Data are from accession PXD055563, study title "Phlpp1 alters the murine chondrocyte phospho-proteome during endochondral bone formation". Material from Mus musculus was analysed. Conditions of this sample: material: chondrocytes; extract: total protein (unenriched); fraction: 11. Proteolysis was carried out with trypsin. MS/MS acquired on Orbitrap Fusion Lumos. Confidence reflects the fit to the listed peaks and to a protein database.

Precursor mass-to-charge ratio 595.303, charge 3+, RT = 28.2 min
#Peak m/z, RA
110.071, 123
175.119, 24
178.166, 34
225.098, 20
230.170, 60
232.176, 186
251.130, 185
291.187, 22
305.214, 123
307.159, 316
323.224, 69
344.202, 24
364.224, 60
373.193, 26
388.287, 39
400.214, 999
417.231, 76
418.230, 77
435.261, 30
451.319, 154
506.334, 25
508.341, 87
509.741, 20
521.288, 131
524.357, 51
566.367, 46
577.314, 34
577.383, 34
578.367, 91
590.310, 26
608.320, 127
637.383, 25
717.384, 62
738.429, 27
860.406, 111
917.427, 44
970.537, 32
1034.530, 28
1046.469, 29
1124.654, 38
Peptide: (+304.21)-TDSHDGETEGK(+304.21) (99%)
Chemical formula: C61[13C]14H120N16[15N]4O29 | Monoisotopic mass: 1782.8881 Da | Matched intensity: 28% | Bonds covered: 9 of 10 | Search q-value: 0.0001 | Protein match: Docking protein 1 (Dok1, P97465) | Position in protein: 267-277 | Species: Mus musculus | Neutral mass: 1782.887 Da
Peak identities: 451.319 y1+, 508.341 y2+, 637.383 y3+, 738.429 y4+, 521.288 b2+, 608.320 b3+, 373.193 b4++, 860.406 b5+, 917.427 b6+, 1046.469 b7+, 590.310 b3-H2O+, 110.071 imm H, 305.214 tag ion